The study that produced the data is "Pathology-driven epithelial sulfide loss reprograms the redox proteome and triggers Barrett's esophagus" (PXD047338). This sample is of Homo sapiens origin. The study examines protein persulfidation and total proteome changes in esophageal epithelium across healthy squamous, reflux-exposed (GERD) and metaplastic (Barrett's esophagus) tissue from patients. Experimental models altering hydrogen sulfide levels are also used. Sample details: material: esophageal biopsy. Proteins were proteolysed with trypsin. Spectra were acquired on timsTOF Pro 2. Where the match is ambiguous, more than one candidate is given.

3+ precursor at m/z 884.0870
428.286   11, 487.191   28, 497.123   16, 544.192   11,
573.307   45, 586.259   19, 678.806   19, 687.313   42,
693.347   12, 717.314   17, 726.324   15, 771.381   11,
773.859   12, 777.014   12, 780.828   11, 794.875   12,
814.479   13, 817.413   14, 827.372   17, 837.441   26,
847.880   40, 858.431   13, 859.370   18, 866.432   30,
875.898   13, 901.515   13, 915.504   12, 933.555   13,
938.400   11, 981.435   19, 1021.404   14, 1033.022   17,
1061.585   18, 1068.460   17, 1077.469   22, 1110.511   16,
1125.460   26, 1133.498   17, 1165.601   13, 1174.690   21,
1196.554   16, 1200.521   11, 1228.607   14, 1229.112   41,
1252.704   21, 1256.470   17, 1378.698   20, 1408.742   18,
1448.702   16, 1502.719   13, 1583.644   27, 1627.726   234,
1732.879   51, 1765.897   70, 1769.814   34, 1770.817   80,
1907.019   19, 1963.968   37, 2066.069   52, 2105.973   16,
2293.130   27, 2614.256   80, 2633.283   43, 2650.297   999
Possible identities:
1. GHYEVTGSDDETGKLQGSGVSLASKK	90%
PTMs: none
Precursor mass error: -18.5 ppm
Share of listed intensity explained: 48%
Cleavages seen: 8 of 25
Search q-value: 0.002
Species: Homo sapiens
Fragment ions:
| m/z | ion |
|---|---|
| 933.555 | y10 |
| 1061.585 | y11 |
| 1174.690 | y12 |
| 1963.968 | y20 |
| 1033.022 | y21^2+ |
| 2293.130 | y23 |
| 1228.607 | y24^2+ |
| 487.191 | b4 |
| 586.259 | b5 |
| 687.313 | b6 |
| 859.370 | b16^2+ |
| 915.504 | y10-H2O |
| 726.324 | b7-H2O |
| 2650.297 | p |